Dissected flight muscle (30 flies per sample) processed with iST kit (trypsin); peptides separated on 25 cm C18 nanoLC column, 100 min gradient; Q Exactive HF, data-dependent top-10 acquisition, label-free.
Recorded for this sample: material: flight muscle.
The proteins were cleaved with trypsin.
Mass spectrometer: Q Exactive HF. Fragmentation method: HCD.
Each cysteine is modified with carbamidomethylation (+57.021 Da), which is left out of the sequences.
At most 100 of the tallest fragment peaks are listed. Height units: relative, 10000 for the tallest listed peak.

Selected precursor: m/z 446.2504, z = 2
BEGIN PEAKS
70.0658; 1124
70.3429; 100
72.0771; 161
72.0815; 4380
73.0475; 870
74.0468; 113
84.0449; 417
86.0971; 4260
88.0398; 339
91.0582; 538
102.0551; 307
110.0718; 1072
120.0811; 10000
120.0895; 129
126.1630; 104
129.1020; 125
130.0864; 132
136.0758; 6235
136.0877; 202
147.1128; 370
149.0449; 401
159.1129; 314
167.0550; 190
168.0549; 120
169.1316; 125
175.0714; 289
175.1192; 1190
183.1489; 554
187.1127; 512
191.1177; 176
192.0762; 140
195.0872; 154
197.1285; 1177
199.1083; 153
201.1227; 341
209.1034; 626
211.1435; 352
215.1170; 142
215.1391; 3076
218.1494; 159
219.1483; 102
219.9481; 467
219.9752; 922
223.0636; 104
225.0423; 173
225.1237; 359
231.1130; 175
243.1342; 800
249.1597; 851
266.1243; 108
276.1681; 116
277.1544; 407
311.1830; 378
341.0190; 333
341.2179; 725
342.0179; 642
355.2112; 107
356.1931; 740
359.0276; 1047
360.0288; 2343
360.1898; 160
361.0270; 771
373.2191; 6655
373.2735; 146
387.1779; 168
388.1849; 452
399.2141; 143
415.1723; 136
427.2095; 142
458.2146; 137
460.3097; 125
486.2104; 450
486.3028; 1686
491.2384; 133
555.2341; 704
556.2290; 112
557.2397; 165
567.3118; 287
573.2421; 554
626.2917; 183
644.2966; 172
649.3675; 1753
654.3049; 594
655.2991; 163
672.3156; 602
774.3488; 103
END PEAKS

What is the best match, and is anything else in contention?
1) ELYLPTR [98%]

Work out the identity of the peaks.
70.0658 = immonium P, 84.0449 = immonium E-H2O, 86.0971 = immonium L/I, 102.0551 = a(1), 136.0758 = immonium Y, 175.1192 = y(1), 183.1489 = int LP-CO, 199.1083 = int PT, 211.1435 = int LP, 215.1391 = a(2), 225.1237 = b(2)-H2O, 243.1342 = b(2), 249.1597 = int LY-CO, 276.1681 = y(2), 277.1544 = int LY, 355.2112 = y(3)-H2O, 356.1931 = y(3)-NH3, 373.2191 = y(3), 388.1849 = b(3)-H2O, 486.3028 = y(4), 649.3675 = y(5)